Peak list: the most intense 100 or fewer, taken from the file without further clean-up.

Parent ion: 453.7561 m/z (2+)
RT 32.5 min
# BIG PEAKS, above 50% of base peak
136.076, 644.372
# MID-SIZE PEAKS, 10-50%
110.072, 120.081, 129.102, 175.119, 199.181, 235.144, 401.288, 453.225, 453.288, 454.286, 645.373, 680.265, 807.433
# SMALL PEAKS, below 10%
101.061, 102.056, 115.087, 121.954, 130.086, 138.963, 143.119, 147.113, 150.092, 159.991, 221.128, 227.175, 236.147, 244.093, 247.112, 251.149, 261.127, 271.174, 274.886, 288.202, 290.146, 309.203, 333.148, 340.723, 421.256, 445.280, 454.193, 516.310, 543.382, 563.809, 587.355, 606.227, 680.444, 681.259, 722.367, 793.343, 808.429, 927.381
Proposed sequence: VYGADILR [99%]
PTMs: none | Precursor mass error: +0.6 ppm | Matched intensity: 56% | Bond coverage: 7 of 7 | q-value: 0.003 | Neutral mass: 905.498 Da
Marked peaks: imm. Y at 136.076 | y1 at 175.119 | int. IL-CO at 199.181 | int. IL at 227.175 | a2 at 235.144 | a2+i at 236.147 | int. GAD at 244.093 | y2-NH3 at 271.174 | y2 at 288.202 | y3 at 401.288 | y4 at 516.310 | y5 at 587.355 | y6 at 644.372 | y6+i at 645.373 | y7 at 807.433 | y7+i at 808.429

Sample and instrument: The peptides come from proteins digested with trypsin. Acquisition details: instrument Q Exactive HF, fragmentation HCD.